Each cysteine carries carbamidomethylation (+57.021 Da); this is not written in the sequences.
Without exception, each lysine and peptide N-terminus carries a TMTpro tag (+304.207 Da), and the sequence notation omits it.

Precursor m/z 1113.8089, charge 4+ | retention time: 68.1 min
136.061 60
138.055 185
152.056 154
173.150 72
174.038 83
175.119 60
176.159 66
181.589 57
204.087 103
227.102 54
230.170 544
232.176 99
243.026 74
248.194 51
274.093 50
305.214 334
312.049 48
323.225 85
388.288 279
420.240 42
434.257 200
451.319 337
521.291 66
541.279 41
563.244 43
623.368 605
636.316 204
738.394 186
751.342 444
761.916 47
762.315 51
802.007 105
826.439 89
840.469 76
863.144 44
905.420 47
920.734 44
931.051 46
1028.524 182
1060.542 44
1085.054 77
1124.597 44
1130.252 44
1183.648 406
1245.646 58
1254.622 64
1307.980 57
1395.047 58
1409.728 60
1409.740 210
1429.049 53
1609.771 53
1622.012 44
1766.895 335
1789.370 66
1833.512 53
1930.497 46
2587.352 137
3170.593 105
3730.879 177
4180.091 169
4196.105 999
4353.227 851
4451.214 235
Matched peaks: 451.319 (y1) | 623.368 (y3) | 738.394 (y4) | 802.007 (y6++) | 931.051 (y8++) | 434.257 (b1) | 521.291 (b2) | 636.316 (b3) | 751.342 (b4) | 1183.648 (b5) | 1409.740 (b7) | 761.916 (b8++) | 826.439 (b9++) | 1766.895 (b10) | 305.214 (whole tag)
Candidates, best first:
#1 ESDDKPEIEDVGS(+79.97)DEEEEEKKDGDK (99%)
Modified residues: phosphorylation on S13; Chemical formula: C154[13C]35H305N34[15N]10O74P; Precursor error: -0.1 ppm; Bond coverage: 14 of 24; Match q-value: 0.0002; From protein: Heat shock protein HSP 90-alpha (Hsp90aa1, P07901); Precursor neutral mass: 4451.206 Da

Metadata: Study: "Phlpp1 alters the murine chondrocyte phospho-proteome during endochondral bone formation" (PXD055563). The analysed material came from Mus musculus. Sample details: material: chondrocytes; extract: phosphopeptide enriched (Fe-NTA); fraction: 09. The peptides come from proteins digested with trypsin. Data were collected on Orbitrap Fusion Lumos.